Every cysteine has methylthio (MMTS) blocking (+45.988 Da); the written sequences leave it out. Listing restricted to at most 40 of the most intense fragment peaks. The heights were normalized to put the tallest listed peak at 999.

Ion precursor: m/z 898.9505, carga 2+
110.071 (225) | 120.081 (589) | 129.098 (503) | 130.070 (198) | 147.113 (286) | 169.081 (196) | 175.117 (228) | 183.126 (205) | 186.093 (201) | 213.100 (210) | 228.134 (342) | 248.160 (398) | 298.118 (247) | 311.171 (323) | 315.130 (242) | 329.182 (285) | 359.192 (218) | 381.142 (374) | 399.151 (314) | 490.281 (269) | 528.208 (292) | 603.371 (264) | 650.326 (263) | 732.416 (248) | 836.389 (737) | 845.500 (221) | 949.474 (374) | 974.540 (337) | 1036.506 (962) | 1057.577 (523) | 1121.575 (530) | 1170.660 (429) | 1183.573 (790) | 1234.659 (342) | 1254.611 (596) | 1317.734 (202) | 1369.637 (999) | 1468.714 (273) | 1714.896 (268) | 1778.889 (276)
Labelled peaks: imm. F 120.081 | y1 147.113 | y2 248.160 | b3 315.130 | y3-H2O 359.192 | b4-NH3 399.151 | y4 490.281 | y5 603.371 | y6 732.416 | y7 845.500 | y8 974.540 | y9-CH4SO 1057.577 | y9 1121.575 | y10-CH4SO 1170.660 | y10 1234.659 | y11-CH4SO 1317.734
Best candidate: QGETFIM[+15.9949]ELELLETK - 0.99
Modified residues: oxidation on M7 | Calculated mass: 1795.8914 Da | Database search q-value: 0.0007 | Neutral mass: 1795.886 Da | Specificity: one end was not made by the enzyme

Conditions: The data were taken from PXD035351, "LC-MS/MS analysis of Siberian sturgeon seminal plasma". The sample material stems from Acipenser baerii. Sample conditions: material: seminal plasma; treatment: LH-RH injection. Proteins were proteolysed with trypsin. Instrument = Orbitrap Exploris 480.